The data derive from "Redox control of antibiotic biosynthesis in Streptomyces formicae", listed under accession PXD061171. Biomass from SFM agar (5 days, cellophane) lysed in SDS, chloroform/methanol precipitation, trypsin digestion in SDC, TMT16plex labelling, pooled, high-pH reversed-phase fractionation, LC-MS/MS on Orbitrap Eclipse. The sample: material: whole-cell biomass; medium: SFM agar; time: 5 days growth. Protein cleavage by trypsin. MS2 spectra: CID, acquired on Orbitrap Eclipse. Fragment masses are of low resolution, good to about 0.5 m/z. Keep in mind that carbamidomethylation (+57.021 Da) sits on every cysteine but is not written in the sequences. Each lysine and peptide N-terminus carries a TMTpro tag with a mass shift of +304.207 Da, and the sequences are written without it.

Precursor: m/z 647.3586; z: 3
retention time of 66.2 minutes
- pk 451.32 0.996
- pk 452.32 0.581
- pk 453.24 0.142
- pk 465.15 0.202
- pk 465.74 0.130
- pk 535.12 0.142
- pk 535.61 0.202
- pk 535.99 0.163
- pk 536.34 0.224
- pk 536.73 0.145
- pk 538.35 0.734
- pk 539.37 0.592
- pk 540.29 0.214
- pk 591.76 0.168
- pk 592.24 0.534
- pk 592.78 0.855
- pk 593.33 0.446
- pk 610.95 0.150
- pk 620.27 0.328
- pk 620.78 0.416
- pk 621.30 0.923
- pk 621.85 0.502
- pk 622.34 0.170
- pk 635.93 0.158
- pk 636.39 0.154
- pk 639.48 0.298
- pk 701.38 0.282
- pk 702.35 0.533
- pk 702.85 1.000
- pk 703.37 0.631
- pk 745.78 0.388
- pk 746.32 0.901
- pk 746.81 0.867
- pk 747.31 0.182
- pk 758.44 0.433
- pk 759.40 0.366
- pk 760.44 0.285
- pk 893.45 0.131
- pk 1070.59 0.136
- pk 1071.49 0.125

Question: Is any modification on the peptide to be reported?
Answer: No, none to report.

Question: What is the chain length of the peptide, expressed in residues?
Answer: The peptide has 13 residues.

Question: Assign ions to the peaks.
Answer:
451.32  y1
538.35  y2
701.38  y3
758.44  y4
465.15  y6^2
535.61  b8^2
591.76  b9^2
620.78  b10^2
702.35  b11^2
745.78  b12^2

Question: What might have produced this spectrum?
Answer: ADTGTVYGIGYSK (99%)

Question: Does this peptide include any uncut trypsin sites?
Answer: Zero missed sites.

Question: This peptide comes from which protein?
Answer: SD-repeat containing protein B domain-containing protein (KY5_0206c, A0A291Q152), residues 215 to 227.